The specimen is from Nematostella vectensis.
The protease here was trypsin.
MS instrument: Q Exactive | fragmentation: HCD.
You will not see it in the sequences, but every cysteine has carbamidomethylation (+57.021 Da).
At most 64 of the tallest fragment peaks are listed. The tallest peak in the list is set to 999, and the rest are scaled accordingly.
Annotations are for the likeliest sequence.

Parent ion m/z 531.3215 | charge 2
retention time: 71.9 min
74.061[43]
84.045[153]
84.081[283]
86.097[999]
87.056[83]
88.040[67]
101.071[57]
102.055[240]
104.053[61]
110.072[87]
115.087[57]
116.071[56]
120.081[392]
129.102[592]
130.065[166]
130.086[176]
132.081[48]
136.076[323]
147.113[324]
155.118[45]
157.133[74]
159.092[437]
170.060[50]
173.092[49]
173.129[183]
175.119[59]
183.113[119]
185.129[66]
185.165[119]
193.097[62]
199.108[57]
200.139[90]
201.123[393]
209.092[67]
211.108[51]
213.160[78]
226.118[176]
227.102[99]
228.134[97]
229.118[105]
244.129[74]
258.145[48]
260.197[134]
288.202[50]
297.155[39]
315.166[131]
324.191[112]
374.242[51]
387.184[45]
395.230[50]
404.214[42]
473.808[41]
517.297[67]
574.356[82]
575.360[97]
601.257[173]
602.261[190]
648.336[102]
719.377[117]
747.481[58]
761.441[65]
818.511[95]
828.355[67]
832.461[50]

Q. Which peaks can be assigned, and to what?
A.
- 147.113: y1 +K
- 260.197: y2 +L
- 747.481: y6
- 374.242: y6++
- 818.511: y7 +A
- 473.808: y8++ +K
- 244.129: b2 +DK
- 315.166: b3 +A
- 129.102: y1-H2O
- 130.086: y1-NH3
- 226.118: b2-H2O
- 227.102: b2-NH3
- 297.155: b3-H2O
- 88.040: a1
- 84.045: immonium Q-NH3
- 84.081: immonium K-NH3
- 86.097: immonium L/I
- 101.071: immonium Q
- 120.081: immonium F

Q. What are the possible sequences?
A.
* DKAFQLVLK (prob. 95%)

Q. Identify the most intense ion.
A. That peak, m/z 86.097, is immonium L/I: the immonium ion of leucine or isoleucine.

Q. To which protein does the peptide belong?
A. Actin-related protein 2/3 complex subunit 5 (NEMVEDRAFT_v1g182709, A7RWB9), residues 72 to 80.